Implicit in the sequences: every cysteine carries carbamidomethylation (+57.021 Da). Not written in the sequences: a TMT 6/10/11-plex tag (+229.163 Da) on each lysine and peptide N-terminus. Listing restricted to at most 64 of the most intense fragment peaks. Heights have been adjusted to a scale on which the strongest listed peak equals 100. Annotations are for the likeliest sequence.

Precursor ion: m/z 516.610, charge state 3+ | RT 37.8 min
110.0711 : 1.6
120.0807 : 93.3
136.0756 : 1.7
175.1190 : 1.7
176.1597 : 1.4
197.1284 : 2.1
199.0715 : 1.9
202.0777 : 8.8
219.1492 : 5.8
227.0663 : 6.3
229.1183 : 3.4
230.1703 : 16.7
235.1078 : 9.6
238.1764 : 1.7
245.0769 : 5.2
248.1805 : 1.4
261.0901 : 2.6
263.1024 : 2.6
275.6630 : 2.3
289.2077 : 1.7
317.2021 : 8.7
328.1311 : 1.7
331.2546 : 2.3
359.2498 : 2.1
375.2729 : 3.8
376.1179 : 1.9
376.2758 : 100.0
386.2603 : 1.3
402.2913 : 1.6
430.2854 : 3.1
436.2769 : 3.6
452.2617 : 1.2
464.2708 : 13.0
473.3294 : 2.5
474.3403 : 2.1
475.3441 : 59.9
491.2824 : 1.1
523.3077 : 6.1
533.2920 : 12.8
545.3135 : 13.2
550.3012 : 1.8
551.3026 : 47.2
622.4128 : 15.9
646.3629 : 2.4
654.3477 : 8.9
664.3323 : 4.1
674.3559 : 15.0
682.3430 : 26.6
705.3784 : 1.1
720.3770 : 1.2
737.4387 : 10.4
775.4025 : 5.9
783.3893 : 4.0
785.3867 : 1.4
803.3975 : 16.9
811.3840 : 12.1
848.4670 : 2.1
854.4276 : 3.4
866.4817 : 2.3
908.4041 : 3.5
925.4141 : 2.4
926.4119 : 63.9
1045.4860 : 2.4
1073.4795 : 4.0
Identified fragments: 376.28 -> y1 +K, 475.34 -> y2 +V, 238.18 -> y2++, 622.41 -> y3 +F, 737.44 -> y4 +D, 866.48 -> y5 +E, 317.20 -> b1 +S, 464.27 -> b2 +F, 551.30 -> b3 +S, 682.34 -> b4 +M, 811.38 -> b5 +E, 926.41 -> b6 +D, 1073.48 -> b7 +F, 359.25 -> y1-NH3, 848.47 -> y5-H2O, 533.29 -> b3-H2O, 664.33 -> b4-H2O, 908.40 -> b6-H2O, 289.21 -> a1, 436.28 -> a2, 523.31 -> a3, 654.35 -> a4, 783.39 -> a5, 1045.49 -> a7, 227.07 -> internal ED-H2O, 235.11 -> internal FS, 245.08 -> internal ED, 261.09 -> internal ME, 263.10 -> internal DF, 376.12 -> internal MED, 120.08 -> immonium F, 230.17 -> cleaved tag
Peptide: SFSMEDFVK
Certainty: 99%
Alternative assignments: none
PTMs: only the fixed ones
Bond coverage: 8 of 8
Residues whose order the peaks leave open: none

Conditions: Species: Chryseobacterium sp. P567. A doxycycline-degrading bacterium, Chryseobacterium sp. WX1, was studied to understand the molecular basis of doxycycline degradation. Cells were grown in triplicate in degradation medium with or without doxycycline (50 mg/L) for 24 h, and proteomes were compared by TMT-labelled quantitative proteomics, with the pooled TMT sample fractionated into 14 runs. Recorded for this sample: strain: WX1; material: cells; time: 24 h; medium: doxycycline degradation medium. The protein sample was treated with trypsin for digestion. The spectra come from Orbitrap Exploris 480, and fragmentation was by HCD.